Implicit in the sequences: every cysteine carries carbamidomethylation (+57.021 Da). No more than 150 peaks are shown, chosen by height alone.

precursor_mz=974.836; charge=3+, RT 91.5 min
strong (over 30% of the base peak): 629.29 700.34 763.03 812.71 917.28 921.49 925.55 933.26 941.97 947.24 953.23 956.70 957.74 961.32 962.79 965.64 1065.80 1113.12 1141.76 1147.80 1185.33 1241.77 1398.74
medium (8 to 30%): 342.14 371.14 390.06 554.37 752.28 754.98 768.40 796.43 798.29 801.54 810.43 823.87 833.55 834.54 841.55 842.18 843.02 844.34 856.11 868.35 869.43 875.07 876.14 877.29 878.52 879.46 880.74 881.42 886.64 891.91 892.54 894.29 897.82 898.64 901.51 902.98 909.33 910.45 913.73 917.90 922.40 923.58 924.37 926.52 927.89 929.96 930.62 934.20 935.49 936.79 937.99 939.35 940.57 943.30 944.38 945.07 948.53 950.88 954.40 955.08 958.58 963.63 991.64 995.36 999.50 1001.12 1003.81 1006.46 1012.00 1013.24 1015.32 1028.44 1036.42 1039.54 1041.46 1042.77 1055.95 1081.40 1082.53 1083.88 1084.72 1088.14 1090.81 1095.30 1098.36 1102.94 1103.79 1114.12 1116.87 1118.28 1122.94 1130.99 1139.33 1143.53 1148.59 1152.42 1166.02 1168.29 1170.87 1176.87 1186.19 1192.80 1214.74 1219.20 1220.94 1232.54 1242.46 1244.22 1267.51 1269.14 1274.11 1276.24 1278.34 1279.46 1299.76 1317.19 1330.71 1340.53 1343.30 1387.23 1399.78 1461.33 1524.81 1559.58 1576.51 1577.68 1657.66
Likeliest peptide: DIIVISGGPWFNVPQGNLDSLAPAAQDK, probability 90%
Chemical formula: C132H204N34O41
Calculated monoisotopic mass: 2921.4923 Da
Share of listed intensity explained: 25%
Cleavages seen: 15 of 27
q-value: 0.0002
Precursor neutral mass: 2921.486 Da
Annotation: 763.03 [y15++], 1147.80 [b22++], 629.29 [y6+], 1398.74 [b13+], 1113.12 [y21++], 1185.33 [y23++], 700.34 [y7+], 812.71 [y16++ or b15++], 1241.77 [y24++], 1141.76 [y22++], 1015.32 [y10+], 1399.78 [b13+ isotope], 1084.72 [y20++], 1299.76 [y13+ or b12+], 943.30 [y18++], 1242.46 [y12+], 1012.00 [b19++], 869.43 [y17++], 342.14 [b3+], 390.06 [y3+], 554.37 [b5+], 1524.81 [y15+]

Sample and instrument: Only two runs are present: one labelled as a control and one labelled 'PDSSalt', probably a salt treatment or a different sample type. The digestion used trypsin. The fragmentation method was CID. MS2 resolution: low (0.5 m/z tolerance).